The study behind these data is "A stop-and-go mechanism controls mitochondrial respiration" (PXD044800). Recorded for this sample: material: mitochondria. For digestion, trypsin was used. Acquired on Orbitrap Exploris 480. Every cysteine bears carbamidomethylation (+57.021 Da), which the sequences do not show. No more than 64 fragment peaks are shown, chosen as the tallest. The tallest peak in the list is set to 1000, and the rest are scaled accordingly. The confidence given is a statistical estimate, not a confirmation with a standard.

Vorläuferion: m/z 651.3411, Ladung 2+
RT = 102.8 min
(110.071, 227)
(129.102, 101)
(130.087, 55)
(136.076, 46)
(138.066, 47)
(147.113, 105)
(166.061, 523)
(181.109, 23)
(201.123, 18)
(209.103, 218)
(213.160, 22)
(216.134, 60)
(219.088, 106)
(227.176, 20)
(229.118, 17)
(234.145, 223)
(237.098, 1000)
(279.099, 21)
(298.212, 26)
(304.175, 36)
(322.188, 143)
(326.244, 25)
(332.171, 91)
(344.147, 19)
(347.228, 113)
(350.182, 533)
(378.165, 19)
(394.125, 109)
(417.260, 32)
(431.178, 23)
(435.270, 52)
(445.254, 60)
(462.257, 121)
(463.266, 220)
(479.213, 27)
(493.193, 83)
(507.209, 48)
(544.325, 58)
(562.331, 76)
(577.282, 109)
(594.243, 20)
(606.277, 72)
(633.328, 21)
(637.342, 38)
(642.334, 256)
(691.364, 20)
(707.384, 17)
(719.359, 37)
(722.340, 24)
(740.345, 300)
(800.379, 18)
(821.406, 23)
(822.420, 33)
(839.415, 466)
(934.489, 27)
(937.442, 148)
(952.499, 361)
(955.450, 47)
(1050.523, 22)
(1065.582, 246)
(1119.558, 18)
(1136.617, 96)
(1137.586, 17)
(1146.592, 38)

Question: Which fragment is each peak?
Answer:
147.11	y1
234.15	y2
347.23	y3
462.26	y4
577.28	y5
740.35	y6
839.42	y7
952.50	y8
1065.58	y9
1136.62	y10
166.06	b1
237.10	b2
350.18	b3
463.27	b4
562.33	b5
955.45	b8
129.10	y1-H2O
130.09	y1-NH3
216.13	y2-H2O
722.34	y6-H2O
821.41	y7-H2O
934.49	y8-H2O
219.09	b2-H2O
332.17	b3-H2O
445.25	b4-H2O
544.33	b5-H2O
707.38	b6-H2O
822.42	b7-H2O
937.44	b8-H2O
1050.52	b9-H2O
138.07	a1
209.10	a2
322.19	a3
435.27	a4
642.33	p-H2O^2
201.12	int LS
213.16	int IV
227.18	int LI
229.12	int DL
279.10	int YD
298.21	int ALI
326.24	int LIV
344.15	int DDL
378.17	int VYD
394.13	int YDD
431.18	int DDLS
493.19	int VYDD
507.21	int YDDL
110.07	imm. H
136.08	imm. Y

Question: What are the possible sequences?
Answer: (fo)-HALIVYDDLSK (0.90)